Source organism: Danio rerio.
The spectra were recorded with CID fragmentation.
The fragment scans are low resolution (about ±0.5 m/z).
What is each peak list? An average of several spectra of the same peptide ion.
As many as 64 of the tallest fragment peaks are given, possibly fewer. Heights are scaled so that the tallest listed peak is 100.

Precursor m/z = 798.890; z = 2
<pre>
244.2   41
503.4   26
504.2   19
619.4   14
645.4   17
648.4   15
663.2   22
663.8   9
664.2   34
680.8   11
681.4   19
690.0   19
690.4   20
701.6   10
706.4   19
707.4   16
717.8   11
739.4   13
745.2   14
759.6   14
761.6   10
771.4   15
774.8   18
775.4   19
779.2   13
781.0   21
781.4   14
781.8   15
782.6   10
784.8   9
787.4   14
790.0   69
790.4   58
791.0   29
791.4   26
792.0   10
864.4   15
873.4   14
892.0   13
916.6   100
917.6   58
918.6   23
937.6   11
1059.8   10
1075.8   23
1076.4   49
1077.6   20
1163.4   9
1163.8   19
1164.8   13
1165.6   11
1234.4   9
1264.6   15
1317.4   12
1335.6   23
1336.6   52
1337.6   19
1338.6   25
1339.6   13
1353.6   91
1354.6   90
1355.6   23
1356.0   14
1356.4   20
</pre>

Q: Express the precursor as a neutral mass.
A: That works out to 1595.765 Da: (m/z − 1.00728) × 2.

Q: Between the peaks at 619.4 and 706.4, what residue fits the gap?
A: Delta = 87.0; match: serine (S) (residue mass 87.0).

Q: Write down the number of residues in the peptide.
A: 14 residues in total.

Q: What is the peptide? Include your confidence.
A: AFNTSC[Carbamidomethyl]PISDFIPK
Posterior probability: 99%
Lower-ranked matches: n/a

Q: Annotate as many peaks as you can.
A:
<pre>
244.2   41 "y2"
503.4   26 "b5-H2O"
504.2   19 "n/a"
619.4   14 "y5"
645.4   17 "n/a"
648.4   15 "n/a"
663.2   22 "b6-H2O"
663.8   9 "n/a"
664.2   34 "b6-NH3"
680.8   11 "n/a"
681.4   19 "b6"
690.0   19 "y12^2"
690.4   20 "n/a"
701.6   10 "n/a"
706.4   19 "y6"
707.4   16 "n/a"
717.8   11 "n/a"
739.4   13 "n/a"
745.2   14 "n/a"
759.6   14 "n/a"
761.6   10 "n/a"
771.4   15 "n/a"
774.8   18 "n/a"
775.4   19 "n/a"
779.2   13 "n/a"
781.0   21 "n/a"
781.4   14 "n/a"
781.8   15 "n/a"
782.6   10 "n/a"
784.8   9 "n/a"
787.4   14 "n/a"
790.0   69 "p-H2O^2"
790.4   58 "n/a"
791.0   29 "n/a"
791.4   26 "n/a"
792.0   10 "n/a"
864.4   15 "n/a"
873.4   14 "b8-H2O"
892.0   13 "n/a"
916.6   100 "y8"
917.6   58 "y8 M+1"
918.6   23 "n/a"
937.6   11 "n/a"
1059.8   10 "n/a"
1075.8   23 "n/a"
1076.4   49 "y9"
1077.6   20 "y9 M+1"
1163.4   9 "n/a"
1163.8   19 "y10"
1164.8   13 "y10 M+1"
1165.6   11 "n/a"
1234.4   9 "n/a"
1264.6   15 "y11"
1317.4   12 "n/a"
1335.6   23 "b12-H2O"
1336.6   52 "b12-NH3"
1337.6   19 "b12-NH3 M+1"
1338.6   25 "n/a"
1339.6   13 "n/a"
1353.6   91 "b12"
1354.6   90 "b12 M+1"
1355.6   23 "n/a"
1356.0   14 "n/a"
1356.4   20 "n/a"
</pre>

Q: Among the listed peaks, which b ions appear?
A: b6 and b12.

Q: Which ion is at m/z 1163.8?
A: The signal at m/z 1163.8 is annotated y10: the last 10 residues (SCPISDFIPK), charge 1+.